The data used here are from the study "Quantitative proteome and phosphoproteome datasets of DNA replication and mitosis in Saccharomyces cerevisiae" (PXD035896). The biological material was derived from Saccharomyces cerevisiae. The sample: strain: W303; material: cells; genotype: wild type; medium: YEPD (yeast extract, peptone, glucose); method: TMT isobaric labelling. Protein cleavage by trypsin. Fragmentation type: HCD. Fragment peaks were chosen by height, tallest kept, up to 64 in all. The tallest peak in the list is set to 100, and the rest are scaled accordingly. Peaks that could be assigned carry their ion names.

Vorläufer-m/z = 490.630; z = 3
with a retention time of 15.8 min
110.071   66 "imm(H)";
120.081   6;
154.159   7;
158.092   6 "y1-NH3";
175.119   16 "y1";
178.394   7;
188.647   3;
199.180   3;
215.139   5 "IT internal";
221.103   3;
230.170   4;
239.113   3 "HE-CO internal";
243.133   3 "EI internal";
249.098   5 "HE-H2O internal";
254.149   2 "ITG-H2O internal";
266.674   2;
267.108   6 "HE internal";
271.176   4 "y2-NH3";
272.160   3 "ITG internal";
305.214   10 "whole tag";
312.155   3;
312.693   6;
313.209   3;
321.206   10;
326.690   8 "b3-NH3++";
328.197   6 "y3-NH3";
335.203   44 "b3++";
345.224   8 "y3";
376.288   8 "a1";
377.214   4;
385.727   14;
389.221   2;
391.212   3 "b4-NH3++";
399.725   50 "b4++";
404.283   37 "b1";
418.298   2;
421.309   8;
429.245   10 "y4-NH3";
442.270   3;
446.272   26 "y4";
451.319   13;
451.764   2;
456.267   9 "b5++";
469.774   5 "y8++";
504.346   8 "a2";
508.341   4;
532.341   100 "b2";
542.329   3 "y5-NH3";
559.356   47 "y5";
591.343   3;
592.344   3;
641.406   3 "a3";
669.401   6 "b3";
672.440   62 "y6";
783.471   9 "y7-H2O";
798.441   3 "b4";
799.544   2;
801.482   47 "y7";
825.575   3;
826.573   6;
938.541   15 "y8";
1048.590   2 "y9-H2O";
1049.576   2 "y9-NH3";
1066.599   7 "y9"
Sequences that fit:
#1 (tmtpro)-VQHEIITGLR (prob. 0.99)
Formula: C59[13C]7H113N17[15N]2O18 | Bonds covered: 8 of 9 | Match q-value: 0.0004 | Protein: Rho GDP-dissociation inhibitor (RDI1, Q12434) | Organism: Saccharomyces cerevisiae | Neutral mass: 1468.868 Da | Order not fixed by the main ion series: G8-L9